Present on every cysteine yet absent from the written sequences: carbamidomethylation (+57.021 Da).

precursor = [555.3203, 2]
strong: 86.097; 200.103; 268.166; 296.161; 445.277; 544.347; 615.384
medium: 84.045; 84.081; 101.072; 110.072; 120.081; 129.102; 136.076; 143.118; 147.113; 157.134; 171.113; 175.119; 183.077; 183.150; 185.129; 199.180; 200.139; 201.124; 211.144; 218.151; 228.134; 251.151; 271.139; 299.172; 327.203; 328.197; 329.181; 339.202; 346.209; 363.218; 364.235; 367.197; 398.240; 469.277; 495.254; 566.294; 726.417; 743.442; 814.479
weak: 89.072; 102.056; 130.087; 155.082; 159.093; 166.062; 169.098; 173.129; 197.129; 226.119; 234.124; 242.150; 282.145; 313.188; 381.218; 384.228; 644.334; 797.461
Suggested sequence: (-17.03)-QAIAQAVVQAK [0.99]
Modified residues: cyclisation to pyroglutamate on the N-terminus
Precursor error: +1.8 ppm
Bond coverage: 9 of 10
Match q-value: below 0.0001
Protein match: Mitochondrial import receptor subunit TOM20 (BJF96_g10257, A0A2J8D292)
Position in protein: 64-74
Taxon: Verticillium dahliae
Precursor neutral mass: 1108.626 Da
Fragment ions:
84.045,a1
84.081,imm K-NH3
86.097,imm L/I
101.072,imm Q
129.102,y1-H2O
130.087,y1-NH3
143.118,internal AV-CO
147.113,y1
155.082,a2
157.134,internal AI-CO
171.113,internal AV
183.077,b2
185.129,internal AI
200.103,internal AQ
200.139,y2-H2O
201.124,y2-NH3
218.151,y2
228.134,internal VQ
268.166,a3
271.139,internal AQA
296.161,b3
299.172,internal QAV
313.188,internal IAQ
327.203,internal VVQ
328.197,y3-H2O
329.181,y3-NH3
339.202,a4
346.209,y3
367.197,b4
384.228,internal AIAQ
398.240,internal QAVV
445.277,y4
495.254,b5
544.347,y5
566.294,b6
615.384,y6
726.417,y7-NH3
743.442,y7
814.479,y8

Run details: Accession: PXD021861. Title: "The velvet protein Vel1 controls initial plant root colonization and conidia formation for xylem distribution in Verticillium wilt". The sample was taken from Verticillium dahliae JR2. Conditions of this sample: strain: JR2; material: mycelium; medium: potato dextrose medium; time: 72 h growth; extract: GFP-Trap affinity pull-down. Protease for the digest: trypsin. Note that the instrument was Q Exactive HF. The software merged each recognised isotope cluster into one peak at charge 1.